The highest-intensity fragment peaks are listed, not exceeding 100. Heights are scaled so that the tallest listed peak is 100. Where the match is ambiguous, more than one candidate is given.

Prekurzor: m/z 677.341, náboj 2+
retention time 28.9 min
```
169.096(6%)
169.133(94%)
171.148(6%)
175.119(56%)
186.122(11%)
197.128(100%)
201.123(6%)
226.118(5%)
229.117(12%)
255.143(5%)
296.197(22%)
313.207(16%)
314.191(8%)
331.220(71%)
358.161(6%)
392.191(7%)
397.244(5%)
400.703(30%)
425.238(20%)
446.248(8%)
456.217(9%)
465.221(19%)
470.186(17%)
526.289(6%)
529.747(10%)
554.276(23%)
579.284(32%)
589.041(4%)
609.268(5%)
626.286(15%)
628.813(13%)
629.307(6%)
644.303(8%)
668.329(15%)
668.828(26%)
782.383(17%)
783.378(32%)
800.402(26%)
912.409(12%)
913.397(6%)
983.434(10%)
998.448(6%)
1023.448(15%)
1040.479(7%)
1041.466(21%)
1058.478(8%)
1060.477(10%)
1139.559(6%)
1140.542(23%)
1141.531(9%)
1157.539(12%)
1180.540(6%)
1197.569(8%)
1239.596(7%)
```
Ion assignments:
- 175.119: y1 +R
- 331.220: y2 +R
- 446.248: y3 +D
- 800.402: y6 +PQE
- 400.703: y6^2
- 465.221: y7^2 +E
- 1058.478: y8 +E
- 529.747: y8^2
- 1157.539: y9 +V
- 579.284: y9^2
- 628.813: y10^2 +V
- 197.128: b2 +PV
- 296.197: b3 +V
- 425.238: b4 +E
- 554.276: b5 +E
- 1023.448: b9
- 313.207: y2-H2O
- 314.191: y2-NH3
- 782.383: y6-H2O
- 783.378: y6-NH3
- 392.191: y6-NH3^2
- 912.409: y7-NH3
- 456.217: y7-H2O^2
- 1040.479: y8-H2O
- 1041.466: y8-NH3
- 1139.559: y9-H2O
- 1140.542: y9-NH3
- 1239.596: y10-NH3
- 169.133: a2
- 397.244: a4
- 526.289: a5
- 668.329: p-H2O^2
- 668.828: p-NH3^2
- 201.123: VE-CO internal
- 226.118: PQ internal
- 229.117: VE internal
- 358.161: VEE internal
- 470.186: PQED internal
- 626.286: PQEDR internal
ID: PVVEEPQEDRR (confidence 0.99)
Monoisotopic mass: 1352.6684 Da
Bond coverage: 8 of 10
Source protein: Small ribosomal subunit protein uS3 (rpsC, Q1LI43)
Protein positions: 214-224
Protein's organism: Cupriavidus metallidurans
Neutral mass: 1352.667 Da
Residues the ladder does not order: P6-E8

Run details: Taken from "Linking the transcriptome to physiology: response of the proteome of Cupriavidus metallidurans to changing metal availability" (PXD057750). Origin (species): Cupriavidus metallidurans CH34. Recorded for this sample: medium: Tris-buffered mineral salt medium with sodium gluconate. For digestion, trypsin was used. Acquisition details: instrument Orbitrap Exploris 480, fragmentation HCD.